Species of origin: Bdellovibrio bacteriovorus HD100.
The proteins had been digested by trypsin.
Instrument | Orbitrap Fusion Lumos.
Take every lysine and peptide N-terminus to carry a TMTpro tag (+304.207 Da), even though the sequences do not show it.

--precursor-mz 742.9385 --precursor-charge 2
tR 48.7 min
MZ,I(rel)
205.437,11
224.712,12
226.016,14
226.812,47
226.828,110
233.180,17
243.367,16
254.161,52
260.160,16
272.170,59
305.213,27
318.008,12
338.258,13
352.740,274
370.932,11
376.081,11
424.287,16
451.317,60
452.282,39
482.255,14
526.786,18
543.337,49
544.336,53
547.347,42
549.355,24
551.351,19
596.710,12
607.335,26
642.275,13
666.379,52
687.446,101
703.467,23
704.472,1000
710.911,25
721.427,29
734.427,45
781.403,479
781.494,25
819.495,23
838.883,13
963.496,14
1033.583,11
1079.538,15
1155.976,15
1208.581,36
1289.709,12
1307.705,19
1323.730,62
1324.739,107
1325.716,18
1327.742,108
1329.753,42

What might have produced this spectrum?
FVDDPRK 98%

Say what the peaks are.
y3 = 704.472, b4 = 781.403, y3-NH3 = 687.446, y1 = 451.317, b3 = 666.379, int. PR = 254.161, prec-NH3^2+ = 734.427, b1 = 452.282, whole tag = 305.213, y4 = 819.495, b2 = 551.351, a1 = 424.287, y6 = 1033.583

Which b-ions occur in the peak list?
b1, b2, b3 and b4.